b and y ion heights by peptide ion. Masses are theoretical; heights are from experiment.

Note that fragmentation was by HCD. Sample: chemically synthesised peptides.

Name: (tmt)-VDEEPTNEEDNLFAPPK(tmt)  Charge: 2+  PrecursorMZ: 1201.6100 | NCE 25
329.239	30	b1
376.276	100	y1
444.266	100	b2
473.328	40	y2
570.381	999	y3
573.308	40	b3
641.418	160	y4
702.351	150	b4
788.487	50	y5
900.451	10	b6
901.571	10	y6
1014.494	10	b7
1015.614	70	y7
1130.641	20	y8
1143.537	20	b8
1272.579	20	b9
1387.606	60	b10
1614.733	10	b12
1700.869	20	y13
1761.802	20	b13
1832.839	60	b14

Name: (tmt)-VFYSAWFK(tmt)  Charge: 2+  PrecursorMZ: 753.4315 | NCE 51
329.239	999	b1
376.276	250	y1
476.307	430	b2
523.344	140	y2
639.370	200	b3
709.423	60	y3
726.402	150	b4
797.440	30	b5

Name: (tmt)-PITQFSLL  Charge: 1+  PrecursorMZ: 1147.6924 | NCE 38
245.186	20	y2
327.223	110	b1
440.307	999	b2
541.355	789	b3
669.413	909	b4
816.482	440	b5
903.514	380	b6
1016.598	60	b7

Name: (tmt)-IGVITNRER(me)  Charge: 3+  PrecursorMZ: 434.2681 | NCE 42
189.135	569	y1
237.643	20	y3²⁺
294.664	30	y4²⁺
318.177	120	y2
343.254	200	b1
345.188	30	y5²⁺
400.276	999	b2
401.730	40	y6²⁺
451.264	20	y7²⁺
479.775	150	y8²⁺
492.314	20	b7²⁺
499.344	679	b3
588.321	20	y4
612.428	90	b4
689.369	30	y5
713.476	10	b5
802.453	20	y6
958.543	20	y8

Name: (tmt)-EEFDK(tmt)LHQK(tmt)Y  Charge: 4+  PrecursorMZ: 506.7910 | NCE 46
182.081	70	y1
359.213	240	b1
488.255	490	b2
539.339	350	y2
554.308	689	b5²⁺
610.850	150	b6²⁺
635.324	180	b3
667.398	190	y3
679.379	40	b7²⁺
750.351	999	b4
804.457	60	y4

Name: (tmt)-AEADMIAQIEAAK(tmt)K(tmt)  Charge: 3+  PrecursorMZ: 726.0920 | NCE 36
301.207	280	b1
367.270	220	y2²⁺
376.276	999	y1
402.789	80	y3²⁺
430.250	80	b2
438.308	270	y4²⁺
501.287	60	b3
502.829	150	y5²⁺
559.371	110	y6²⁺
616.314	450	b4
623.400	140	y7²⁺
658.919	200	y8²⁺
715.461	60	y9²⁺
733.534	120	y2
747.354	470	b5
780.981	140	y10²⁺
804.571	150	y3
838.495	90	y11²⁺
860.439	240	b6
875.608	160	y4
901.000	70	b13²⁺
931.476	220	b7
938.534	60	y13²⁺
1004.650	220	y5
1059.534	150	b8
1117.734	90	y6
1316.830	70	y8